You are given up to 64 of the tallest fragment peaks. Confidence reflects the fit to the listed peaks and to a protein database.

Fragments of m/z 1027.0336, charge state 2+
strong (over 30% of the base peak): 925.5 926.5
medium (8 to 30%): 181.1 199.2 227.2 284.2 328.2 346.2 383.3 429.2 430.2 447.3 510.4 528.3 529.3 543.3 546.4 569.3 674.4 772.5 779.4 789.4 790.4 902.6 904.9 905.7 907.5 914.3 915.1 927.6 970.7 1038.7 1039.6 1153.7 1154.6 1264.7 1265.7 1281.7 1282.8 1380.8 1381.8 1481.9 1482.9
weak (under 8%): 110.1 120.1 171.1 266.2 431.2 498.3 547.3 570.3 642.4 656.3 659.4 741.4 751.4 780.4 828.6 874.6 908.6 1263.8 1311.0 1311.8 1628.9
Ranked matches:
1) ILPTFTVQDIPSGDADVHK (prob. 99%)
Elemental formula: C92H145N23O30 | Mass error: -0.1 ppm | Matched intensity: 62% | Bond coverage: 15 of 18 | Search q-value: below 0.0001 | Measured neutral mass: 2052.053 Da
Fragment annotation: imm. H 110.1; imm. F 120.1; a2 199.2; b2 227.2; y2-H2O 266.2; y2 284.2; y3 383.3; y4 498.3; y5 569.3; y5 isotope 570.3; y7 741.4; b7 772.5; y8 828.6; y9-H2O 907.5; y17(2+) 914.3; y9 925.5; y9 isotope 926.5; y18(2+) 970.7; y10 1038.7; y10 isotope 1039.6; y11 1153.7; y11 isotope 1154.6; y12-H2O 1263.8; y12-NH3 1264.7; y12-NH3 isotope 1265.7; y12 1281.7; y12 isotope 1282.8; y13 1380.8; y13 isotope 1381.8; y14 1481.9; y14 isotope 1482.9; y15 1628.9

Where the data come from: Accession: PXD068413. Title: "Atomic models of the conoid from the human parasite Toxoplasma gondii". The sample was obtained from Toxoplasma gondii. Proteins were subjected to digestion with trypsin. Instrument: Orbitrap Eclipse. MS2 resolution: low (0.5 m/z tolerance).